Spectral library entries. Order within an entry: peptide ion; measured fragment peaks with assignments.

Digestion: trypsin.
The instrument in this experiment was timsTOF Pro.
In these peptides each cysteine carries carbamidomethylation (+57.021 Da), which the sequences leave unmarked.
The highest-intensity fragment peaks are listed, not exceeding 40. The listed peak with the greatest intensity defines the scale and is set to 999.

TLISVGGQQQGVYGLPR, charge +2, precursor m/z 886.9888
```text
(272.169, 246) y2
(317.219, 258)
(397.244, 137) b4-H2O
(416.284, 138)
(442.278, 215) y4
(496.311, 284) b5-H2O
(530.328, 279)
(578.217, 144)
(599.280, 144)
(605.339, 365) y5
(619.228, 157)
(649.261, 136)
(673.300, 128)
(681.321, 244)
(688.330, 184)
(690.308, 163)
(753.368, 161)
(759.367, 323)
(761.429, 403) y7
(823.398, 343)
(841.393, 126)
(858.399, 169)
(867.413, 133)
(877.405, 167)
(889.487, 240) y8
(889.947, 149)
(895.434, 434)
(903.472, 140)
(1017.546, 286) y9
(1081.531, 185)
(1222.596, 161)
(1259.649, 802) y12
(1358.719, 268) y13
(1445.751, 462) y14
(1519.744, 388)
(1558.833, 417) y15
(1679.777, 149)
(1682.791, 202)
(1770.780, 999)
(1773.970, 399)
```
Reliability: near certain, 99%

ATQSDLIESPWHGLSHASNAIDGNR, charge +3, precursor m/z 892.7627
```text
(503.206, 25) b5
(616.290, 36) b6
(656.828, 16)
(729.380, 21) b7
(846.412, 22)
(858.419, 18) b8
(917.439, 14) y9
(928.443, 16)
(1448.700, 20) y14
(1731.821, 50) y16
(1759.832, 11) b16
(1818.855, 62) y17
(1830.863, 15) b17
(1929.890, 17) y18-H2O
(1947.899, 116) y18
(2060.983, 91) y19
(2062.991, 43)
(2174.067, 40) y20
(2289.092, 40) y21
(2331.110, 20) b22
(2376.123, 76) y22
(2486.175, 51) y23-H2O
(2504.180, 67) y23
(2642.231, 10)
(2658.234, 62)
(2676.267, 999) precursor
(2679.213, 99)
```
Reliability: near certain, 99%